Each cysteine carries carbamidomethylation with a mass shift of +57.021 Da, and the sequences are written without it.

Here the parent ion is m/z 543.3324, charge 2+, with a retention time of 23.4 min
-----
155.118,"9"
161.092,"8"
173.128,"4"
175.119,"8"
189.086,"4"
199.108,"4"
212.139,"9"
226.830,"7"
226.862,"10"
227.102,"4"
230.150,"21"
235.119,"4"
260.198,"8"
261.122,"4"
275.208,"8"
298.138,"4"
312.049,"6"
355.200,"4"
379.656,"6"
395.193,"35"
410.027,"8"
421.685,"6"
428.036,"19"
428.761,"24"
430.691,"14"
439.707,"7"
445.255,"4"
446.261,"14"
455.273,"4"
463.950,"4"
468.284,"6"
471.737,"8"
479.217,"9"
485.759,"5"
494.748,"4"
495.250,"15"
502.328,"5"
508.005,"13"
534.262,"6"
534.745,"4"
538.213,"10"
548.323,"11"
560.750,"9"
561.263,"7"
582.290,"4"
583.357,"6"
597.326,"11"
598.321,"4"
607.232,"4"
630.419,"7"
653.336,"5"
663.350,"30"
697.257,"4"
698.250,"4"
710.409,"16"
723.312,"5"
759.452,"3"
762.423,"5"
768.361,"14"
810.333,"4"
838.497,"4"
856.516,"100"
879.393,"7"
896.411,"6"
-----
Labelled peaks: {"260.198": "y2", "502.328": "y4", "630.419": "y5", "759.452": "y6", "856.516": "y7", "428.761": "y7 2+", "230.150": "b2", "838.497": "y7-H2O", "212.139": "b2-H2O", "355.200": "int KPE", "468.284": "int PEKL", "597.326": "int PEKLE", "710.409": "int PEKLEL"}
Candidate sequences:
1) TKPEKLELK	99%
Modified residues: none
Error: +1.0 ppm
Bonds covered: 5 of 8
Neutral mass: 1084.650 Da
Stretches of unproven order: T1-K2, L6-E7, L8-K9

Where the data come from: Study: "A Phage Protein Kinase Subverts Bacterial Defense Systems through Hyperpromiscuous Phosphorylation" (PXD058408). This one is from Escherichia coli. The sample: material: cells. Protein cleavage by trypsin. Which fragmentation method? HCD.